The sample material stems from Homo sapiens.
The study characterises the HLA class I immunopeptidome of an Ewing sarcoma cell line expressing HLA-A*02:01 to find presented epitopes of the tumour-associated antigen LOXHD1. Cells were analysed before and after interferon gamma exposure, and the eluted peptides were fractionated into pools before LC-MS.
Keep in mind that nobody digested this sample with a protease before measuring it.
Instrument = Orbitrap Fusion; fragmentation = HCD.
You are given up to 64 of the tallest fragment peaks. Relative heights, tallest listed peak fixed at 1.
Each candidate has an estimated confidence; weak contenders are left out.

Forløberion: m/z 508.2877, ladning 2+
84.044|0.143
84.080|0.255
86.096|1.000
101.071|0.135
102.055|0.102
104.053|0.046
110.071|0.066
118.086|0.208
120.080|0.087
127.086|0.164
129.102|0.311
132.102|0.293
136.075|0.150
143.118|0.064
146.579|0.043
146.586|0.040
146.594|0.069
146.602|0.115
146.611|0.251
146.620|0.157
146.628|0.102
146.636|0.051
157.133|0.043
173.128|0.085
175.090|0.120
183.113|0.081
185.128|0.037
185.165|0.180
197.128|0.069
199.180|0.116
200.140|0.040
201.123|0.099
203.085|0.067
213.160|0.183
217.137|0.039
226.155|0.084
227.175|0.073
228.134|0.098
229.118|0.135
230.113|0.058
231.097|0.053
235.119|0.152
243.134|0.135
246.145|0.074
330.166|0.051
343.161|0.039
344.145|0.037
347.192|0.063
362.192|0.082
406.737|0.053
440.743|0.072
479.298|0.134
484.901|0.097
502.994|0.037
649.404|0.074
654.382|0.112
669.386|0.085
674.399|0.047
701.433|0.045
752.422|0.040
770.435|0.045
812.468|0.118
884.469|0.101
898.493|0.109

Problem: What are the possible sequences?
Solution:
#1 VLVEDLTQV: 98%

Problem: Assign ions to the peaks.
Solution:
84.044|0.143 imm(E-18)
84.080|0.255 none
86.096|1.000 imm(L/I)
101.071|0.135 imm(Q)
102.055|0.102 imm(E)
104.053|0.046 none
110.071|0.066 none
118.086|0.208 y1
120.080|0.087 none
127.086|0.164 none
129.102|0.311 none
132.102|0.293 none
136.075|0.150 none
143.118|0.064 none
146.579|0.043 none
146.586|0.040 none
146.594|0.069 none
146.602|0.115 none
146.611|0.251 none
146.620|0.157 none
146.628|0.102 none
146.636|0.051 none
157.133|0.043 none
173.128|0.085 none
175.090|0.120 none
183.113|0.081 none
185.128|0.037 none
185.165|0.180 a2
197.128|0.069 none
199.180|0.116 none
200.140|0.040 none
201.123|0.099 none
203.085|0.067 none
213.160|0.183 b2
217.137|0.039 none
226.155|0.084 none
227.175|0.073 none
228.134|0.098 y2-18
229.118|0.135 y2-17
230.113|0.058 none
231.097|0.053 none
235.119|0.152 none
243.134|0.135 none
246.145|0.074 y2
330.166|0.051 y3-17
343.161|0.039 none
344.145|0.037 int VED
347.192|0.063 y3
362.192|0.082 none
406.737|0.053 none
440.743|0.072 none
479.298|0.134 none
484.901|0.097 none
502.994|0.037 none
649.404|0.074 none
654.382|0.112 none
669.386|0.085 b6
674.399|0.047 none
701.433|0.045 none
752.422|0.040 b7-18
770.435|0.045 b7
812.468|0.118 none
884.469|0.101 none
898.493|0.109 b8